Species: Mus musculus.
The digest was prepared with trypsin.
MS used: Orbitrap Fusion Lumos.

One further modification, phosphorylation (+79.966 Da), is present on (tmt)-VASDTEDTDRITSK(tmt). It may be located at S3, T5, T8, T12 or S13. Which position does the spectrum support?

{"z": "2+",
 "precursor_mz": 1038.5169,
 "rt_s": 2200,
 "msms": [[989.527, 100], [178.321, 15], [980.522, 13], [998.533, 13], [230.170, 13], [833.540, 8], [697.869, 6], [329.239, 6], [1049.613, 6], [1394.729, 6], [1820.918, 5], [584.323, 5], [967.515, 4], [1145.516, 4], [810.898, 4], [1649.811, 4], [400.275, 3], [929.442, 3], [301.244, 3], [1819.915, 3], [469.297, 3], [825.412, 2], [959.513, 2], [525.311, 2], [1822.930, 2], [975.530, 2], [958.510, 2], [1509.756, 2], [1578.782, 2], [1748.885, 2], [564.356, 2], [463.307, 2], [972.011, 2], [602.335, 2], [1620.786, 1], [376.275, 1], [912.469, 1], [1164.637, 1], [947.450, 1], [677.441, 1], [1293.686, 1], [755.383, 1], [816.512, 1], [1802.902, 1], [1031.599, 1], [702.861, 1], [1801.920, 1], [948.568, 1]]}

The site is S3, and the peptide is written (tmt)-VAS(ph)DTEDTDRITSK(tmt). Compatible with y10^2 at 697.869, y10 at 1394.729 and y11 at 1509.756: S3. Not compatible: T5. The signal assigned to y10^2 at 697.869, y7 at 1049.613 and y10 at 1394.729 is compatible with S3 and not with T8. y10^2 at 697.869, y5 at 833.540 and y7 at 1049.613 will fit S3 but will not fit T12.

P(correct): 99%
Peak identities: y1 = 376.275, y2 = 463.307, y3 = 564.356, y4 = 677.441, y5 = 833.540, y6 = 948.568, y7 = 1049.613, y7^2 = 525.311, y8 = 1164.637, y9 = 1293.686, y10 = 1394.729, y10^2 = 697.869, y11 = 1509.756, y11^2 = 755.383, b1 = 329.239, b2 = 400.275, y5-NH3 = 816.512, y7-H2O = 1031.599, y12-H3PO4 = 1578.782, y13-H3PO4 = 1649.811, y13-H3PO4^2 = 825.412, b3-H3PO4 = 469.297, b4-H3PO4 = 584.323, b7-H3PO4 = 929.442, b9-H3PO4 = 1145.516, a1 = 301.244, p-H3PO4^2 = 989.527, tag ion = 230.170